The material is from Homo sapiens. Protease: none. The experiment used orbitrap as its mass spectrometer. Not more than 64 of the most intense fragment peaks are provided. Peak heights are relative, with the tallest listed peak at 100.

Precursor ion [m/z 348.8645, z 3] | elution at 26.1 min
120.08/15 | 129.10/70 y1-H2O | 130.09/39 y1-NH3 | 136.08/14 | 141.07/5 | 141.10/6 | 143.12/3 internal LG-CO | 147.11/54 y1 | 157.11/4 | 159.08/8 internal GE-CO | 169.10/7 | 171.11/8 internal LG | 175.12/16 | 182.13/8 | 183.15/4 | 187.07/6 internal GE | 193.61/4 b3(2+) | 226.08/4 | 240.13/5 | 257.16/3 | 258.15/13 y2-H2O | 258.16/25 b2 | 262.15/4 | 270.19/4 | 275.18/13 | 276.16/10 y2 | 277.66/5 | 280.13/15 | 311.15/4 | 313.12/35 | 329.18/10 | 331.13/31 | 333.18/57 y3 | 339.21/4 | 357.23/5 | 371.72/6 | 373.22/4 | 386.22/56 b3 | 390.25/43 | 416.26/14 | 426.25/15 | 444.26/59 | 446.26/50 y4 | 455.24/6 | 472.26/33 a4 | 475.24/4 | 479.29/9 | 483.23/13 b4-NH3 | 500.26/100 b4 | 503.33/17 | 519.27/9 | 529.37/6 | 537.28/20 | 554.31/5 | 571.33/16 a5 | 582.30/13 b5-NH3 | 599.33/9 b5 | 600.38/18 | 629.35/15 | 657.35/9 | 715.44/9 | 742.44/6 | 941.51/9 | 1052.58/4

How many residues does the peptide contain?
Number of residues: 9.

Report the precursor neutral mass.
1043.572 Da, obtained as 3 × (m/z − 1.00728).

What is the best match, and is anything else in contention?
{"RTQNVLGEK": "very strong, 99%"}

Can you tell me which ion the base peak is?
The annotation at m/z 500.26 is b4, which stands for the first 4 residues (RTQN), charge 1+.

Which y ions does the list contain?
y1, y2, y3 and y4.

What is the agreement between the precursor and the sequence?
Theoretical m/z 348.8647; mass error -0.7 ppm.